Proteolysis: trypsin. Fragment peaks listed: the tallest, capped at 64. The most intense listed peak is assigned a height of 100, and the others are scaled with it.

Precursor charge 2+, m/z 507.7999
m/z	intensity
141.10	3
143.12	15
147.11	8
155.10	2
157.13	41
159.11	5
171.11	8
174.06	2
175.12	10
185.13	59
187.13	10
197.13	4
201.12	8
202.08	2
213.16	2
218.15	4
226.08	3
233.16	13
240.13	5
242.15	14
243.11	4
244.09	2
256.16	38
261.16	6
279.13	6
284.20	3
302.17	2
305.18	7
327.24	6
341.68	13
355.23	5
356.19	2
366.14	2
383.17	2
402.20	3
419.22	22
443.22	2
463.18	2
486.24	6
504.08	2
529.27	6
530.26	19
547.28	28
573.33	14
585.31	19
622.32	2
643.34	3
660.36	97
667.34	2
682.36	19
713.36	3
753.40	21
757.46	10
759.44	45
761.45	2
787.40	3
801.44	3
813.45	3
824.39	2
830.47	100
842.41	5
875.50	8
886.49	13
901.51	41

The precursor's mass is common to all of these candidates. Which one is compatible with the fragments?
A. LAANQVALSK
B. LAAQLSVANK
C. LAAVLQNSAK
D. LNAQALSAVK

Answer: C

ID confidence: very high, 99%
Peak annotations: 830.47 -> y8; 660.36 -> y6; 185.13 -> b2; 759.44 -> y7; 901.51 -> y9; 157.13 -> a2; 256.16 -> b3; 547.28 -> y5; 419.22 -> y4; 530.26 -> y5-17; 143.12 -> AV-28 internal; 242.15 -> LQ internal; 147.11 -> y1; 171.11 -> AV internal; 201.12 -> y2-17; 305.18 -> y3; 327.24 -> a4; 529.27 -> y5-18; 355.23 -> b4; 218.15 -> y2; 243.11 -> QN internal; 402.20 -> y4-17; 643.34 -> y6-17; 813.45 -> y8-17; 284.20 -> AVL internal; 356.19 -> LQN internal; 443.22 -> LQNS internal; 202.08 -> NS internal; 213.16 -> VL internal